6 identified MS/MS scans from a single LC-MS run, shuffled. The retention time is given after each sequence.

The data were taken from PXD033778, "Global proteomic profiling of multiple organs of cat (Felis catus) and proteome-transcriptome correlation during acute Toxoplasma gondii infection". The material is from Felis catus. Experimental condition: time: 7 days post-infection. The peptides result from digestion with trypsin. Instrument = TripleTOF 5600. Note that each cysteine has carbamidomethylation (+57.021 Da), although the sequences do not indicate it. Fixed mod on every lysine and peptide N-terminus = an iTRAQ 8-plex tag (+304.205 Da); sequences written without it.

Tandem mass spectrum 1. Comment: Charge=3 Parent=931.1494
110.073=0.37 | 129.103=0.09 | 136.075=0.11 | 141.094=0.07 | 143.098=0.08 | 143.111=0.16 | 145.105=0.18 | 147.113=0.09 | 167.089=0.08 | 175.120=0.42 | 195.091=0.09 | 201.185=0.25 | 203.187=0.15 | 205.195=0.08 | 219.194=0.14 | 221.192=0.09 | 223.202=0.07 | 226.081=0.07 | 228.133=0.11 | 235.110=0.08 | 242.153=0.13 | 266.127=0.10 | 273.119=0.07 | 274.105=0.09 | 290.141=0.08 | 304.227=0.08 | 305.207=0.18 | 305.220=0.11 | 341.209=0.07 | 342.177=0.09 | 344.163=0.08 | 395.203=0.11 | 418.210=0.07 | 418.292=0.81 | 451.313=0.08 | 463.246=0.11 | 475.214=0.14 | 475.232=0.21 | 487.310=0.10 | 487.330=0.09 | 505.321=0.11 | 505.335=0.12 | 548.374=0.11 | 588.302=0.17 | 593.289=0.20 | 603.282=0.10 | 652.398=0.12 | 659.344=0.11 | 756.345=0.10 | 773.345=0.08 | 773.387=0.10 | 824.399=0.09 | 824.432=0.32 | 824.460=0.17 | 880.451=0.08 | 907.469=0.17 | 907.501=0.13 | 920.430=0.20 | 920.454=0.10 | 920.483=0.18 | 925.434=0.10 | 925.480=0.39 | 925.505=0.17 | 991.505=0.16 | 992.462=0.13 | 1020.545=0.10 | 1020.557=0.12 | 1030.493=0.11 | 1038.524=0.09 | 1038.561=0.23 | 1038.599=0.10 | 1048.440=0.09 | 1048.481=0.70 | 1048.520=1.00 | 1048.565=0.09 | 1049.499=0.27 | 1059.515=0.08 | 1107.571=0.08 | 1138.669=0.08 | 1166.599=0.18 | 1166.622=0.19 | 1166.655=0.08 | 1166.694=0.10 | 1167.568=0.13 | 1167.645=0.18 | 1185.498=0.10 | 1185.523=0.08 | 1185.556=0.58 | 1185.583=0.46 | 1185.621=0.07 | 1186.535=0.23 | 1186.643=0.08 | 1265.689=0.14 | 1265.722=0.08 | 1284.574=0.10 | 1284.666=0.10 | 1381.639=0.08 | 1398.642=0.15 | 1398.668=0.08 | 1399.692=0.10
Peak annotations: 110.07: Imm-H | 175.12: y1 | 228.13: int. QV | 273.12: y2-NH3 | 290.14: y2 | 342.18: int. VQN | 344.16: y3-NH3 | 418.21: y4 | 418.29: b1 | 475.23: y5 | 487.31: b2-H2O | 505.34: b2 | 588.30: y6 | 593.29: y12++ | 652.40: b3 | 659.34: y7 | 773.39: y8 | 824.43: b5 | 907.47: b6-H2O | 920.45: y9 | 925.48: precursor-NH3+++ | 925.51: b6 | 991.51: y10 | 1020.56: b7-H2O | 1030.49: y11-H2O | 1038.56: b7 | 1048.52: y11 | 1166.62: b8 | 1167.57: y12-H2O | 1185.58: y12 | 1265.69: b9 | 1284.67: y13 | 1381.64: y14-NH3 | 1398.67: y14
Top candidate: LSFGDTLQVQNVHGAFNALGGADR (confident, 99%)
Eluted at 43.4 min

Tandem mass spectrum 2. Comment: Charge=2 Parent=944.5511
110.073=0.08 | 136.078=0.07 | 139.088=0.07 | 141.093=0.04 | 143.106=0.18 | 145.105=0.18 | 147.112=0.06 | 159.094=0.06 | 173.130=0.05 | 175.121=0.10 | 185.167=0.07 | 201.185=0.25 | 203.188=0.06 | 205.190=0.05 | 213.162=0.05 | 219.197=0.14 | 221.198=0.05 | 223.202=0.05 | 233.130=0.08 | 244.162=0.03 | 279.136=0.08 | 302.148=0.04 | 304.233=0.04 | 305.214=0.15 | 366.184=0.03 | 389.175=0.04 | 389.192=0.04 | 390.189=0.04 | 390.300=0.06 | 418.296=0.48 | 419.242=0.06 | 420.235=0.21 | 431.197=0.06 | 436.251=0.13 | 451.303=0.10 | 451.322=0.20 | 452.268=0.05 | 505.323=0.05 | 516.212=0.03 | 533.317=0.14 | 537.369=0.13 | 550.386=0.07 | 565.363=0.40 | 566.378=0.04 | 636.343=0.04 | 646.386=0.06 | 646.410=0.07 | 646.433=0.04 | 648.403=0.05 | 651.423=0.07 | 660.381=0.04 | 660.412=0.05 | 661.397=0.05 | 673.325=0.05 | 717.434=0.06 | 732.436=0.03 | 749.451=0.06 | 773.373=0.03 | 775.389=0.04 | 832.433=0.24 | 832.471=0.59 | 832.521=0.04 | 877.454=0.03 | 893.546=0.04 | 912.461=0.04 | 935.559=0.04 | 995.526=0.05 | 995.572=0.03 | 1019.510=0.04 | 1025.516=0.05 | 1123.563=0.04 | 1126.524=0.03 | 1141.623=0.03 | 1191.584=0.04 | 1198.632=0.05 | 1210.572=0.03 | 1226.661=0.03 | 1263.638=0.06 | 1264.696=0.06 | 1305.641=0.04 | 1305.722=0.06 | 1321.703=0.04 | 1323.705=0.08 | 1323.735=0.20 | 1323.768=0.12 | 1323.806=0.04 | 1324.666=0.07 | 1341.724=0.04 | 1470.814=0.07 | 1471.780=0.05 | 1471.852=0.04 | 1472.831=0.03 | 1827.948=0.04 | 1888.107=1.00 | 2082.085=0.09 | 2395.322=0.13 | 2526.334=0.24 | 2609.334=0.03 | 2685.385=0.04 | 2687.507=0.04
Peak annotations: 305.21: tag ion | 390.30: a1 | 418.30: b1 | 451.32: y1 | 537.37: a2 | 550.39: y2 | 565.36: b2 | 651.42: y3 | 893.55: y5 | 935.56: precursor-H2O++ | 1305.72: y9-H2O | 1323.74: y9 | 1470.81: y10 | 1888.11: precursor
Top candidate: LFPGFELETVK (confident, 98%)
Eluted at 47.0 min

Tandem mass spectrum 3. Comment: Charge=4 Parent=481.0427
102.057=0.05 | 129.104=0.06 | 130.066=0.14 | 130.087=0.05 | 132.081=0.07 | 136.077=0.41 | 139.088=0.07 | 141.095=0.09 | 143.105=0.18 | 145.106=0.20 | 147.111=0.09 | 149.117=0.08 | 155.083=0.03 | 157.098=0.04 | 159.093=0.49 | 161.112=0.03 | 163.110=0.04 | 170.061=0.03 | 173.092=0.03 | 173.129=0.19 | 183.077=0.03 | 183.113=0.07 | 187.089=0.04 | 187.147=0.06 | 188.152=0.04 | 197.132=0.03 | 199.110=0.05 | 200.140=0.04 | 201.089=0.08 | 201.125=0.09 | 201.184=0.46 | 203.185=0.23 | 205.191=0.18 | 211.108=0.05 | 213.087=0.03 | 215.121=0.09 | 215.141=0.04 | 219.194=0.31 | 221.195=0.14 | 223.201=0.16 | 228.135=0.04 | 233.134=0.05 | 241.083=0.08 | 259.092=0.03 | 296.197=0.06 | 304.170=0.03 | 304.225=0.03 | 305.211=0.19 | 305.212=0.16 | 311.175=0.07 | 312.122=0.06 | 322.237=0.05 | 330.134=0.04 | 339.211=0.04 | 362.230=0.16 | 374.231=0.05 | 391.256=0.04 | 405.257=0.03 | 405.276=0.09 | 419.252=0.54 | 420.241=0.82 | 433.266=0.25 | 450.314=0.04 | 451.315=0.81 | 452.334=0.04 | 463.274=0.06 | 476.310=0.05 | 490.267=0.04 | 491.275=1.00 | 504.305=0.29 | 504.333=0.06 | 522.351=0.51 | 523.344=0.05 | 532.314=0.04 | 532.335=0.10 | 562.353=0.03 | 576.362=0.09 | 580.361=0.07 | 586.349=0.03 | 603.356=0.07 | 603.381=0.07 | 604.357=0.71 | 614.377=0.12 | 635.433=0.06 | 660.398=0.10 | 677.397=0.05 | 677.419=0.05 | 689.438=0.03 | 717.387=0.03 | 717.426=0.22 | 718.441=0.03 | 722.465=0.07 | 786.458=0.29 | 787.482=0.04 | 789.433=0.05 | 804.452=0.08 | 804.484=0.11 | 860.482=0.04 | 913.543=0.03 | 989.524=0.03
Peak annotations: 305.21: tag ion | 339.21: y3++ | 362.23: b1 | 405.28: a2 | 433.27: b2 | 451.32: y1 | 476.31: a3 | 504.31: b3 | 562.35: y2-H2O | 580.36: y2 | 603.38: b4 | 660.40: y3-NH3 | 677.42: y3 | 717.43: b5 | 913.54: b7-H2O
Top candidate: GAAVNLTLVTPEK (confident, 99%)
Eluted at 32.6 min

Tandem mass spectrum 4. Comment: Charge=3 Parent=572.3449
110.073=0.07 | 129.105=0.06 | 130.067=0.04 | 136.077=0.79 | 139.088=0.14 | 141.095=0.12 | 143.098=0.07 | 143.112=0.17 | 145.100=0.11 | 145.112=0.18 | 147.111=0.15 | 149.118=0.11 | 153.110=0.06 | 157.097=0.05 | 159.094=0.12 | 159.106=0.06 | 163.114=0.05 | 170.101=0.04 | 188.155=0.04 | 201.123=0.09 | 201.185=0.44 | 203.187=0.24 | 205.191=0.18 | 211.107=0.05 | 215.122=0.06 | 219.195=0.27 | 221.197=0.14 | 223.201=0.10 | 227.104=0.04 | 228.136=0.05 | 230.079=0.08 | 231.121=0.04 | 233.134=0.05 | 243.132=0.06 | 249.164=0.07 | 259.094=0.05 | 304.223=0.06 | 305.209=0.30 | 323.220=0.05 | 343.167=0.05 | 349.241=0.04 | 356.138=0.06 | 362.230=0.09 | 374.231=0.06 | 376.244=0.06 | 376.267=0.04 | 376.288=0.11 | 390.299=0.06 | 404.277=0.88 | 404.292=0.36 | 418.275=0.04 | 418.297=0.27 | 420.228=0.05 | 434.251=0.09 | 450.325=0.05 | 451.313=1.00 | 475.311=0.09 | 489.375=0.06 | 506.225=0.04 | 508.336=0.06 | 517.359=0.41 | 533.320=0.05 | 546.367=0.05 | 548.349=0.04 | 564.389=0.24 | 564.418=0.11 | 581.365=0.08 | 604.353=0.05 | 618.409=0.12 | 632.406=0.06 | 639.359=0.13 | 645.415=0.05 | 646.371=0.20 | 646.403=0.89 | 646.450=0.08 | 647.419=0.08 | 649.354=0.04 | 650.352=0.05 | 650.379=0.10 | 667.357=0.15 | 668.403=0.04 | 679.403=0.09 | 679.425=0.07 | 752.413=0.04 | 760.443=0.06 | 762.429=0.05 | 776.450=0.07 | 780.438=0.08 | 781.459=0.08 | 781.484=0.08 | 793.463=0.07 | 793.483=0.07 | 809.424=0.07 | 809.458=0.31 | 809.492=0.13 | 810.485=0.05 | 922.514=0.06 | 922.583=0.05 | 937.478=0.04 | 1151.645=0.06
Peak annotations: 136.08: Imm-Y | 305.21: tag ion | 376.29: a1 | 404.28: b1 | 451.31: y1 | 489.38: a2 | 517.36: b2 | 564.39: y2 | 618.41: a3 | 646.40: b3 | 679.43: y3 | 776.45: y4-NH3 | 793.46: y4 | 809.46: b4
Top candidate: VLEYLNDLK (probable, 90%)
Eluted at 49.5 min

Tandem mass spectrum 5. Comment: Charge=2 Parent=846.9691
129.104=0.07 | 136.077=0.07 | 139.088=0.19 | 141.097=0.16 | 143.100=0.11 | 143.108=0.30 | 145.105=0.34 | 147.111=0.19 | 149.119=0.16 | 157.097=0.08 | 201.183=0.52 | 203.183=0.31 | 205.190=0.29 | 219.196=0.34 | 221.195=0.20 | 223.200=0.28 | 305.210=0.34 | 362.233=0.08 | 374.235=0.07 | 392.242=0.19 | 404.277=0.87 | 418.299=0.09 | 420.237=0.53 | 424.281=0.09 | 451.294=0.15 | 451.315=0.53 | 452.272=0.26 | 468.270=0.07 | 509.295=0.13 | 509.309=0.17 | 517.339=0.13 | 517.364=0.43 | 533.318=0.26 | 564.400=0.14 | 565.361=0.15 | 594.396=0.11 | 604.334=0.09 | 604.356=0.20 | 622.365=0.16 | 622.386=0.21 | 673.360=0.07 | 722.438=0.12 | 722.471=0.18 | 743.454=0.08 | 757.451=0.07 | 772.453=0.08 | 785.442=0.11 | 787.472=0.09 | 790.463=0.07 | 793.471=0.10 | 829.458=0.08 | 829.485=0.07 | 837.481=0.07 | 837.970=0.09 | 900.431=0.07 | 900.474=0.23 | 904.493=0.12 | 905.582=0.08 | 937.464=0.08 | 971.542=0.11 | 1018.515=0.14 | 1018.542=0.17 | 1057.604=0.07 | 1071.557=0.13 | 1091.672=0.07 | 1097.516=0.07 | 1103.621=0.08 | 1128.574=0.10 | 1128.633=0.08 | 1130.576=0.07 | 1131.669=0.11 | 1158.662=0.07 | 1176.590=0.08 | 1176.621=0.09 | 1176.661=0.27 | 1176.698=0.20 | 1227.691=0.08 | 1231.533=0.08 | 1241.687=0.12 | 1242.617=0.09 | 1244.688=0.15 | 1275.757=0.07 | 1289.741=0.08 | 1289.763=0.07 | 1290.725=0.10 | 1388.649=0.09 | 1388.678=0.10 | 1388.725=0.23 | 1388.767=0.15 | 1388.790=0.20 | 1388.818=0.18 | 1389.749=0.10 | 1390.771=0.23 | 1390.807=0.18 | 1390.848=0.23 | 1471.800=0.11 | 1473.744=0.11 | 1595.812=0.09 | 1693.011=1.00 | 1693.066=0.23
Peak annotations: 136.08: Imm-Y | 305.21: tag ion | 424.28: a1 | 451.32: y1 | 452.27: b1 | 509.31: b2 | 565.36: y2 | 594.40: a3 | 622.39: b3 | 757.45: a4 | 785.44: b4 | 793.47: y4 | 837.97: precursor-H2O++ | 900.47: b5 | 1071.56: y6 | 1128.57: b7 | 1241.69: y8 | 1242.62: b8
Top candidate: FGIYDIDNK (confident, 99%)
Eluted at 35.2 min

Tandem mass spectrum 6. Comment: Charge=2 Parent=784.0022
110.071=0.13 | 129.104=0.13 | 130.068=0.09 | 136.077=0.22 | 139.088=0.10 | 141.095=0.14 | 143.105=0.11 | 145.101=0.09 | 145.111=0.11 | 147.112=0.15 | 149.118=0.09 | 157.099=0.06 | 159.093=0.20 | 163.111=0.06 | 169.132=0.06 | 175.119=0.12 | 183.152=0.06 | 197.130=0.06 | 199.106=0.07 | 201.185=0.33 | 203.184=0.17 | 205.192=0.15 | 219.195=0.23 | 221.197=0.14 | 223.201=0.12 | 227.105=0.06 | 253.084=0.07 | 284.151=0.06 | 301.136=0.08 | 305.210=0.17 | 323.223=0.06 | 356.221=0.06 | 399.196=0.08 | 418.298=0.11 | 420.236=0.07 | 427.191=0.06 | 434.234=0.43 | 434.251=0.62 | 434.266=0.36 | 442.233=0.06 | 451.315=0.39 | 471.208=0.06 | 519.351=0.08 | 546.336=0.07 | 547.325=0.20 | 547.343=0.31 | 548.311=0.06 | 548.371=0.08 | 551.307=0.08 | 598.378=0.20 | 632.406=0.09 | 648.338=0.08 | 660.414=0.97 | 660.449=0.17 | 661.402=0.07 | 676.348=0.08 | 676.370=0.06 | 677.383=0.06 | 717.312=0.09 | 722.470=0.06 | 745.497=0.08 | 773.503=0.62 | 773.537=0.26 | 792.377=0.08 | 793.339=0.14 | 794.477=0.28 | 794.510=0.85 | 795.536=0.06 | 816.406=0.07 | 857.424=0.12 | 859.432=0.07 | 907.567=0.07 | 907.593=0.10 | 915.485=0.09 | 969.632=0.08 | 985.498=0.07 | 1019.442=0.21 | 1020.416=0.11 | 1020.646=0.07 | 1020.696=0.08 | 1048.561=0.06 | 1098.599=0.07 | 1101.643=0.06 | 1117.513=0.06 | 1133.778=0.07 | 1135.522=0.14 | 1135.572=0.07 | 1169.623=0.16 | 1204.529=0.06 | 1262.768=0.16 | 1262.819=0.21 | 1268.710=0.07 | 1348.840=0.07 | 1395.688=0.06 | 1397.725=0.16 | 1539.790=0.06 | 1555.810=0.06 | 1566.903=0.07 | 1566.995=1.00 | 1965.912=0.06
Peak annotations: 305.21: tag ion | 434.25: b1 | 451.32: y1 | 519.35: a2 | 547.34: b2 | 598.38: y2 | 660.41: b3 | 773.50: b4 | 794.51: y4 | 907.59: y5 | 969.63: b6 | 1020.70: y6 | 1133.78: y7
Top candidate: EILIPVFK (confident, 98%)
Eluted at 43.0 min